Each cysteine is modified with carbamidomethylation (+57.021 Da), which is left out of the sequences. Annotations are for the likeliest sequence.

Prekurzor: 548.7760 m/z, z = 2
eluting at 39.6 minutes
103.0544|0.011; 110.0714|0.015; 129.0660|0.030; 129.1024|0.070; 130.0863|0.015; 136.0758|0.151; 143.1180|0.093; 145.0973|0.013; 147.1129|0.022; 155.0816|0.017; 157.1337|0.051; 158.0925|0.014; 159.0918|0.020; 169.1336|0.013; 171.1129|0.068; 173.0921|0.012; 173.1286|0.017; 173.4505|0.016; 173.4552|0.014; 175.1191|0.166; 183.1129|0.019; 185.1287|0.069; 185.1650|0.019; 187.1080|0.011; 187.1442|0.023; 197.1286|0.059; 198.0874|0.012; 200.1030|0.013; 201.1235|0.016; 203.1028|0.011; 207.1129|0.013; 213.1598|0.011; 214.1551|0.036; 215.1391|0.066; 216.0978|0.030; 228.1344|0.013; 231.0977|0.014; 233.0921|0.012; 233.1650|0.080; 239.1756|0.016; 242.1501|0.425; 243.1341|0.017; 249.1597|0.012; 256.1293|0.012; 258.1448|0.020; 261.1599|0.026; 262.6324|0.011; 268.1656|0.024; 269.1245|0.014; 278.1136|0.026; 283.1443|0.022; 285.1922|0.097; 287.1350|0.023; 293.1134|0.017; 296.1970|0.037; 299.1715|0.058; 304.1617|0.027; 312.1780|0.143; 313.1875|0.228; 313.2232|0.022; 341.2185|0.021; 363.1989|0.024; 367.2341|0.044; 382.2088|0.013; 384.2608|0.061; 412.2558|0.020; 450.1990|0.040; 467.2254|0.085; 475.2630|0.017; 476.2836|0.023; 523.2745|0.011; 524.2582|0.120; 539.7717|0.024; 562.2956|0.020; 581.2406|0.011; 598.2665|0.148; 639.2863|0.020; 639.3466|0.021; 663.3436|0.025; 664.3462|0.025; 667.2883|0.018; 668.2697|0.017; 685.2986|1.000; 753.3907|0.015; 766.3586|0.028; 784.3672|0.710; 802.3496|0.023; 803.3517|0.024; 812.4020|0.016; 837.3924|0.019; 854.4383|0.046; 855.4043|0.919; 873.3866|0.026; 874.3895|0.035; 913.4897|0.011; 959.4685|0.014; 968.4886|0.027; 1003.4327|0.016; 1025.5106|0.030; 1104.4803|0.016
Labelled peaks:
| m/z | ion |
|---|---|
| 685.30 | y5+ |
| 855.40 | y7+ |
| 784.37 | y6+ |
| 242.15 | b3+ |
| 313.19 | b4+ |
| 175.12 | y1+ |
| 136.08 | imm Y |
| 598.27 | y4+ |
| 285.19 | a4+ |
| 143.12 | int(GI-CO) |
| 467.23 | y3+ |
| 185.13 | int(IA) |
| 171.11 | int(GI) |
| 384.26 | a5+ |
| 157.13 | int(IA-CO) |
| 450.20 | y3-NH3+ |
| 214.16 | a3+ |
| 129.07 | b2+ |
| 1025.51 | y9+ |
| 766.36 | y6-H2O+ |
| 304.16 | y2+ |
| 968.49 | y8+ |
| 539.77 | p-H2O++ |
| 287.14 | y2-NH3+ |
| 341.22 | int(GIAV) |
| 412.26 | b5+ |
| 258.14 | int(AVS) |
| 837.39 | y7-H2O+ |
| 667.29 | y5-H2O+ |
| 293.11 | int(YE) |
| 668.27 | y5-NH3+ |
| 158.09 | y1-NH3+ |
| 187.11 | int(VS) |
| 581.24 | y4-NH3+ |
Proposed sequence: AGIAVSMYER
P(correct): 99%
Close rivals: none
Formula: C47H77N13O15S
Calculated mass: 1095.5383 Da
Precursor error: -0.8 ppm
Matched intensity: 73%
Bonds covered: 9 of 9
From protein: Glutamate synthase [NADPH] small chain (gltD, A0AA86AK23)
Location: 163-172
Observed mass: 1095.537 Da
Residues the ladder does not order: none

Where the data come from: The study's record names Sulfurospirillum multivorans and Sulfurospirillum cavolei NBRC 109482. The peptides result from digestion with trypsin. Recorded with HCD fragmentation (instrument: Orbitrap Fusion).